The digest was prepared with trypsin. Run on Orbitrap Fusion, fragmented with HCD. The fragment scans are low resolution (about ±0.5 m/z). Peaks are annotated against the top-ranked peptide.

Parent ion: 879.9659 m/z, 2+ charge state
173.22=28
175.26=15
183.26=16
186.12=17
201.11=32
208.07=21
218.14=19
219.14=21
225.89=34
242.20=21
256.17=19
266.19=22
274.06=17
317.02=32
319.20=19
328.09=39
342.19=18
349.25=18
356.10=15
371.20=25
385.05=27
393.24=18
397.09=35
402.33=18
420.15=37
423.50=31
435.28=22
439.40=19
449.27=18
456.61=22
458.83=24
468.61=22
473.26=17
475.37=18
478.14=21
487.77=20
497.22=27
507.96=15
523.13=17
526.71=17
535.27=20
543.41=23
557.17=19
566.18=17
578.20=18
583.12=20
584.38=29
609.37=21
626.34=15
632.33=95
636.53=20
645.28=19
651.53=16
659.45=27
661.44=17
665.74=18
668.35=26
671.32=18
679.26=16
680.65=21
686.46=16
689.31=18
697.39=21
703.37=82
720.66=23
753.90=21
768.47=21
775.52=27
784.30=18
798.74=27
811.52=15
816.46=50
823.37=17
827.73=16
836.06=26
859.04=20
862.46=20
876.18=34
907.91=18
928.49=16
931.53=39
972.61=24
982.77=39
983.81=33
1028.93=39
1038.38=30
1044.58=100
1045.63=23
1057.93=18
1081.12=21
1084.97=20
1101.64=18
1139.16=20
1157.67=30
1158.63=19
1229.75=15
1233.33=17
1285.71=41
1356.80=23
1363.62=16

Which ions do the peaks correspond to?
y(1) +R (175.26) | y(3) +SS (349.25) | y(4) +A (420.15) | y(5) +D (535.27) | y(6) +P (632.33) | y(7) +A (703.37) | y(8) +L (816.46) | y(9) +D (931.53) | y(10) +L (1044.58) | y(11) +I (1157.67) | y(12) +Q (1285.71) | y(13) +A (1356.80) | b(2) +SL (201.11) | b(6)-H2O (584.38) | b(7)-H2O (697.39) | b(8)-NH3 (811.52) | a(2) (173.22) | y(10) 13C (1045.63) | y(11) 13C (1158.63)

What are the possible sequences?
1) SLTTAQILDLAPDASSR | 0.99

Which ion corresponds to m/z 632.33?
The peak at m/z 632.33 is the ion y(6), which here means the last 6 residues (PDASSR), charge 1+.

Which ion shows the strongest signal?
m/z 1044.58 is y(10): the last 10 residues (LDLAPDASSR), charge 1+.